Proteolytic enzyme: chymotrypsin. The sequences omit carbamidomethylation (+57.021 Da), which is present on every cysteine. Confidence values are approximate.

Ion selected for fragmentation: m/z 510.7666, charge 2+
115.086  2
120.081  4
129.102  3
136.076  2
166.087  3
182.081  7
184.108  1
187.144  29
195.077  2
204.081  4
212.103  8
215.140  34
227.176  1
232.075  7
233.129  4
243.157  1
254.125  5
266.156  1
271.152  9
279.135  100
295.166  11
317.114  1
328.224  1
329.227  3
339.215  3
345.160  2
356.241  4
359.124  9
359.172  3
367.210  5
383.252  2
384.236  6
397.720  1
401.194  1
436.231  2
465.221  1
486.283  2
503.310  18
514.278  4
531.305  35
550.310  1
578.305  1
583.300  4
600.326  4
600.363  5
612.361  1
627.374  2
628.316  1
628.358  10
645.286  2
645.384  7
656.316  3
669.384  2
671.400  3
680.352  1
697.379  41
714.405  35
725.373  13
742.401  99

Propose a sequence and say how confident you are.
GGRIFPNPY
Match probability: 0.99

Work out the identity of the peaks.
120.08 is imm(F) | 136.08 is imm(Y) | 182.08 is y(1) | 184.11 is b(4)-NH3++ | 212.10 is int PN | 243.16 is a(3) | 254.13 is b(3)-NH3 | 266.16 is b(5)++ | 271.15 is b(3) | 279.14 is y(2) | 356.24 is a(4) | 359.17 is int FPN | 367.21 is b(4)-NH3 | 384.24 is b(4) | 503.31 is a(5) | 514.28 is b(5)-NH3 | 531.31 is b(5) | 600.36 is a(6) | 628.36 is b(6) | 714.41 is a(7) | 725.37 is b(7)-NH3 | 742.40 is b(7)

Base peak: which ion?
At m/z 279.135 the ion is y(2), which denotes the last 2 residues (PY), charge 1+.

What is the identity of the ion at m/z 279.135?
Identity of m/z 279.135: y(2) - the last 2 residues (PY), charge 1+.